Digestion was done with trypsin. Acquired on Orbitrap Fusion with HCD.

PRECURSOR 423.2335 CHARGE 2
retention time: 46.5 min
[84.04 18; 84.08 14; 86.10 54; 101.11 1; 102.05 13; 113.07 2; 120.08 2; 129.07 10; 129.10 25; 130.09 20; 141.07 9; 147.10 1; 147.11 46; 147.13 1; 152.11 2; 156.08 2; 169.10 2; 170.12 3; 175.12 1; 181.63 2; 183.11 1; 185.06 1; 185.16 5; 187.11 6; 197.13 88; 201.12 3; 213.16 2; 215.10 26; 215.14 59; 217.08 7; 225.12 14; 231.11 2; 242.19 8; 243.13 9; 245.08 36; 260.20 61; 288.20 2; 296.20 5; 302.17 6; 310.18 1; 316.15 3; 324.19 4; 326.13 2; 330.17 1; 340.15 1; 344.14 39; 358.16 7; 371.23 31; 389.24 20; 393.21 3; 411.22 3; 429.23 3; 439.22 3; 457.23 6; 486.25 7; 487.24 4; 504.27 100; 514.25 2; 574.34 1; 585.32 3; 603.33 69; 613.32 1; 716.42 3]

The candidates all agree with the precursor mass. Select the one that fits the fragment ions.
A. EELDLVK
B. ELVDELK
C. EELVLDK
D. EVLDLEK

B (ELVDELK). Matching b and y ions: 2 for A, 9 for B, 2 for C and 5 for D.

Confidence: 0.99
Matched peaks:
* 84.04 = imm(E-H2O)
* 84.08 = imm(K-NH3)
* 86.10 = imm(L/I)
* 101.11 = imm(K)
* 102.05 = a1
* 129.10 = y1-H2O
* 130.09 = y1-NH3
* 147.11 = y1
* 185.16 = internal LV-CO
* 187.11 = internal VD-CO
* 213.16 = internal LV
* 215.10 = internal VD
* 215.14 = a2
* 217.08 = internal DE-CO
* 225.12 = b2-H2O
* 242.19 = y2-H2O
* 243.13 = b2
* 245.08 = internal DE
* 260.20 = y2
* 302.17 = y5^2
* 324.19 = b3-H2O
* 326.13 = internal VDE-H2O
* 340.15 = internal DEL-H2O
* 344.14 = internal VDE
* 358.16 = internal DEL
* 371.23 = y3-H2O
* 389.24 = y3
* 429.23 = a4
* 439.22 = b4-H2O
* 457.23 = b4
* 486.25 = y4-H2O
* 487.24 = y4-NH3
* 504.27 = y4
* 585.32 = y5-H2O
* 603.33 = y5
* 716.42 = y6